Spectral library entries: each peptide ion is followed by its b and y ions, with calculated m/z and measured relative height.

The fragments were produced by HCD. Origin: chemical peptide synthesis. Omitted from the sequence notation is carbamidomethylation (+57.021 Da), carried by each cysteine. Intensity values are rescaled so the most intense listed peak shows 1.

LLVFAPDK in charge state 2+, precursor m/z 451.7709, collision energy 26
147.113 : 0.022 <y1>, 227.175 : 0.499 <b2>, 262.140 : 0.014 <y2>, 326.244 : 0.047 <b3>
338.687 : 0.051 <y6(2+)>, 359.193 : 0.427 <y3>, 395.229 : 0.003 <y7(2+)>, 430.230 : 0.207 <y4>
577.298 : 0.430 <y5>, 676.366 : 1.000 <y6>, 789.451 : 0.166 <y7>

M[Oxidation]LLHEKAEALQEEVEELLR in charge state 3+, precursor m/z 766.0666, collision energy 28
175.119 : 0.189 <y1>, 261.127 : 0.175 <b2>, 288.203 : 0.144 <y2>, 374.211 : 0.218 <b3>
379.724 : 0.014 <y6(2+)>, 401.287 : 0.174 <y3>, 420.226 : 0.013 <b7(2+)>, 484.747 : 0.105 <b8(2+)>
511.270 : 0.139 <b4>, 520.266 : 0.327 <b9(2+)>, 530.330 : 0.252 <y4>, 572.796 : 0.154 <y9(2+)>
576.808 : 0.421 <b10(2+)>, 629.338 : 0.053 <y10(2+)>, 640.312 : 0.127 <b5>, 640.837 : 0.454 <b11(2+)>
659.372 : 0.698 <y5>, 664.856 : 0.032 <y11(2+)>, 705.358 : 0.350 <b12(2+)>, 729.378 : 0.032 <y12(2+)>
758.441 : 0.682 <y6>, 768.407 : 0.089 <b6>, 769.880 : 0.389 <b13(2+)>, 819.414 : 0.207 <b14(2+)>
828.944 : 0.049 <y14(2+)>, 839.444 : 0.065 <b7>, 883.935 : 0.083 <b15(2+)>, 887.483 : 0.693 <y7>
893.465 : 0.089 <y15(2+)>, 948.456 : 0.071 <b16(2+)>, 961.995 : 0.213 <y16(2+)>, 968.487 : 0.148 <b8>
1004.998 : 0.036 <b17(2+)>, 1016.526 : 1.000 <y8>, 1018.537 : 0.262 <y17(2+)>, 1039.524 : 0.170 <b9>
1061.540 : 0.028 <b18(2+)>, 1144.584 : 0.515 <y9>, 1152.608 : 0.202 <b10>, 1257.668 : 0.101 <y10>
1280.667 : 0.041 <b11>, 1328.706 : 0.041 <y11>

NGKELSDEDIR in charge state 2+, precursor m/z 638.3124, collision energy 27
172.072 : 0.030 <b2>, 175.119 : 0.069 <y1>, 288.203 : 1.000 <y2>, 300.167 : 0.114 <b3>
315.166 : 0.011 <b6(2+)>, 403.230 : 0.033 <y3>, 429.209 : 0.297 <b4>, 532.273 : 0.147 <y4>
542.293 : 0.165 <b5>, 552.780 : 0.285 <y9(2+)>, 581.291 : 0.210 <y10(2+)>, 647.299 : 0.112 <y5>
734.332 : 0.481 <y6>, 744.352 : 0.068 <b7>, 847.416 : 0.498 <y7>, 873.395 : 0.009 <b8>
976.458 : 0.758 <y8>, 988.422 : 0.443 <b9>, 1101.506 : 0.025 <b10>, 1104.553 : 0.020 <y9>

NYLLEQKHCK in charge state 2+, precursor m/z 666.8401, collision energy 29
147.113 : 0.087 <y1>, 278.114 : 0.682 <b2>, 307.143 : 0.377 <y2>, 391.198 : 0.679 <b3>
444.202 : 0.425 <y3>, 471.745 : 0.100 <y7(2+)>, 504.282 : 0.146 <b4>, 528.287 : 0.530 <y8(2+)>
572.297 : 0.139 <y4>, 593.787 : 0.143 <b9(2+)>, 609.819 : 0.248 <y9(2+)>, 633.324 : 0.069 <b5>
700.356 : 0.226 <y5>, 761.383 : 0.052 <b6>, 829.398 : 0.659 <y6>, 889.478 : 0.067 <b7>
942.483 : 1.000 <y7>, 1055.567 : 0.699 <y8>